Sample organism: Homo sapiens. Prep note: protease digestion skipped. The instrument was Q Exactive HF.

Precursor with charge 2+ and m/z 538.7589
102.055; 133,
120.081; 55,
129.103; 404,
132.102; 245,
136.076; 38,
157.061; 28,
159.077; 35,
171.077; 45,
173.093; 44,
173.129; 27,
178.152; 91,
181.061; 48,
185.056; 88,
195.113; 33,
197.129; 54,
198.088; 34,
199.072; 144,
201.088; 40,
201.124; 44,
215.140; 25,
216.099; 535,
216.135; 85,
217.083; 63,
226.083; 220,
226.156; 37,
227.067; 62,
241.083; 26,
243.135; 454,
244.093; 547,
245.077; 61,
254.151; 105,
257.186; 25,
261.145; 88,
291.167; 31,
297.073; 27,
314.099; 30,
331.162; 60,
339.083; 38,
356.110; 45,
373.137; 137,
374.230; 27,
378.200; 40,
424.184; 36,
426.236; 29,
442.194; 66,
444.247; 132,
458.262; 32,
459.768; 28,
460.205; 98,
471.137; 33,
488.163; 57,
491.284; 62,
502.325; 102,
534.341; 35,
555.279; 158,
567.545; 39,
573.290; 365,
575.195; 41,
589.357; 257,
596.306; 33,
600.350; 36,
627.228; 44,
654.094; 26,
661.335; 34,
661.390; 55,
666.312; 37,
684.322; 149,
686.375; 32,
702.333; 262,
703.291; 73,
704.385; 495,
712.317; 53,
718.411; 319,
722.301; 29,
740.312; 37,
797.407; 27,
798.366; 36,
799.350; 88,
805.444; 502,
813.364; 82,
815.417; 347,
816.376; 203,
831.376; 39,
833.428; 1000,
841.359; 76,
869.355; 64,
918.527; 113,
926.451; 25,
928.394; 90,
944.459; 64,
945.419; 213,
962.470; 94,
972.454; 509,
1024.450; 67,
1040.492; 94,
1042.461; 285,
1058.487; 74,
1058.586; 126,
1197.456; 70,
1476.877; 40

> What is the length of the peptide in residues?
Its length is 9 residues.

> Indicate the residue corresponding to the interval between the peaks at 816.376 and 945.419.
A gap of 129.043 fits glutamate (E), residue mass 129.043.

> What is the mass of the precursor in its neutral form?
1075.503 Da, from (m/z − 1.00728) × 2.

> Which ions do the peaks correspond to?
102.06 Imm-E; 132.10 y(1)+; 216.10 a(2)+; 216.14 internal-SK; 217.08 internal-ED-CO; 226.08 b(2)-H2O+; 227.07 b(2)-NH3+; 243.14 y(2)-H2O+; 244.09 b(2)+; 245.08 internal-ED; 261.15 y(2)+; 331.16 internal-DSK; 356.11 b(3)-NH3+; 373.14 b(3)+; 374.23 y(3)+; 444.25 internal-DSKI; 458.26 internal-SKIE; 460.21 internal-EDSK; 471.14 b(4)-NH3+; 488.16 b(4)+; 502.33 y(4)+; 575.20 b(5)+; 589.36 y(5)+; 686.38 y(6)-H2O+; 703.29 b(6)+; 704.39 y(6)+; 798.37 b(7)-H2O+; 799.35 b(7)-NH3+; 815.42 y(7)-H2O+; 816.38 b(7)+; 833.43 y(7)+; 928.39 b(8)-NH3+; 944.46 y(8)-H2O+; 945.42 b(8)+; 962.47 y(8)+

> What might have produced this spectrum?
NEEDSKIEL
Conf.: 99%
Other candidates: none

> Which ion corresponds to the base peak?
At m/z 833.428 the ion is y(7)+, which denotes the last 7 residues (EDSKIEL), charge 1+.

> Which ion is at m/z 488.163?
That's b(4)+ at m/z 488.163, in other words the first 4 residues (NEED), charge 1+.

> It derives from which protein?
Lamina-associated polypeptide 2, isoforms beta/gamma (TMPO, P42167), residues 186 to 194.